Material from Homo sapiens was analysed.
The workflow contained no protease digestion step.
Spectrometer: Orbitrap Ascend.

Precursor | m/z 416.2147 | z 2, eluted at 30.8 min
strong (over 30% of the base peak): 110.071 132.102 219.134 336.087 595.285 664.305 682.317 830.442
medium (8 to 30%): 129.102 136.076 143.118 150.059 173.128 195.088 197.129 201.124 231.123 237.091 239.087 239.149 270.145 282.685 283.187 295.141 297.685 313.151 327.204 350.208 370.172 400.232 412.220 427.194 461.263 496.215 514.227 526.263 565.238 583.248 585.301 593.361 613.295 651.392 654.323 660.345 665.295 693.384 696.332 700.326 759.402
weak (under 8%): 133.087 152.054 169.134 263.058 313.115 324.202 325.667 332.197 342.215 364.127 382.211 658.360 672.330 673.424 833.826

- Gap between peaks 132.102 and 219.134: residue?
  Taking the difference yields 87.032, in agreement with serine (S), residue mass 87.032.

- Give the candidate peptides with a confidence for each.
  VPSQGGSSL (confidence 98%)

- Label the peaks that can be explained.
  - 682.317: b8-H2O
- 595.285: b7-H2O
- 132.102: y1
- 219.134: y2
- 313.151: int. PSQ
- 700.326: b8
- 613.295: b7
- 427.194: int. PSQGG
- 295.141: int. PSQ-H2O
- 526.263: b6
- 514.227: int. PSQGGS
- 585.301: a7
- 201.124: y2-H2O
- 370.172: int. PSQG
- 412.220: b4
- 197.129: b2
- 672.330: a8
- 169.134: a2

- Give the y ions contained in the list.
  y1 and y2.

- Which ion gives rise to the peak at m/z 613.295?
  The ion b7 accounts for m/z 613.295: the first 7 residues (VPSQGGS), charge 1+.